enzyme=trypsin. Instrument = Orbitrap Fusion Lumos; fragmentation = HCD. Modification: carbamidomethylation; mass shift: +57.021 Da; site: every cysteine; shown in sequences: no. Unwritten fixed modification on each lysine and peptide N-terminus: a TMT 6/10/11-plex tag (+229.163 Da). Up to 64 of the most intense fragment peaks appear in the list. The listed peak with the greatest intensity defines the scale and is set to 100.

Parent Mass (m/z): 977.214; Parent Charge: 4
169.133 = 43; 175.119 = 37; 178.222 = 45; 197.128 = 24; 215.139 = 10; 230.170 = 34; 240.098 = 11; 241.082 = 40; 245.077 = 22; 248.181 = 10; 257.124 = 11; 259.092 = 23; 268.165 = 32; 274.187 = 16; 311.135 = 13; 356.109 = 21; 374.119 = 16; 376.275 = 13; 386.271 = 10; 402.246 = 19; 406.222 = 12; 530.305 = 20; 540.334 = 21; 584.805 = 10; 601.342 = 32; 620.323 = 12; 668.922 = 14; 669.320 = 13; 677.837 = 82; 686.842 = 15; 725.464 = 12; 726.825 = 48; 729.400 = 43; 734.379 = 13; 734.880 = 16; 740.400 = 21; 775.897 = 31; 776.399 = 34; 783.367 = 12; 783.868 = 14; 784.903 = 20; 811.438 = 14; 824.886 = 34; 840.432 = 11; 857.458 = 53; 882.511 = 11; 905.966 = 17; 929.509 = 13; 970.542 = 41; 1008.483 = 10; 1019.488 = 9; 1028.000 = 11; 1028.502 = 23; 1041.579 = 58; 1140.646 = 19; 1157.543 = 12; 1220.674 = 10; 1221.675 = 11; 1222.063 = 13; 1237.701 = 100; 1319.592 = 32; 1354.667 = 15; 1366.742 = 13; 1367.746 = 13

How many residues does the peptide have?
The peptide is 33 residues long.

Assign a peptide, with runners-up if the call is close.
RGNNS(ph)AVGSNADLTIEEDEEEEPVALQQAQQVR, high

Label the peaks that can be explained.
169.133 (int(PV-CO)), 175.119 (y1), 197.128 (int(PV)), 215.139 (int(LT)), 230.170 (whole tag), 241.082 (int(EE-H2O)), 245.077 (int(ED)), 257.124 (int(QQ)), 259.092 (int(EE)), 268.165 (int(PVA)), 274.187 (y2), 356.109 (int(EED-H2O)), 374.119 (int(EED)), 386.271 (b1), 402.246 (y3), 406.222 (b6-H3PO4²⁺), 530.305 (y4), 584.805 (b10-H3PO4²⁺), 601.342 (y5), 620.323 (b11-H3PO4²⁺), 677.837 (b12-H3PO4²⁺), 726.825 (b12²⁺), 729.400 (y6), 734.379 (b13-H3PO4²⁺), 734.880 (b13-H3PO4²⁺ 13C), 740.400 (b5-H3PO4), 783.367 (b13²⁺), 783.868 (b13²⁺ 13C), 784.903 (b14-H3PO4²⁺), 811.438 (b6-H3PO4), 824.886 (b14-H2O²⁺), 840.432 (y7-NH3), 857.458 (y7), 905.966 (b16-H3PO4²⁺), 970.542 (y8), 1008.483 (b7), 1028.000 (b18-H3PO4²⁺), 1028.502 (b18-H3PO4²⁺ 13C), 1041.579 (y9), 1140.646 (y10), 1220.674 (y11-NH3), 1221.675 (y11-NH3 13C), 1237.701 (y11), 1354.667 (b12-H3PO4), 1366.742 (y12), 1367.746 (y12 13C)

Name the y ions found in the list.
y1, y2, y3, y4, y5, y6, y7, y8, y9, y10, y11 and y12.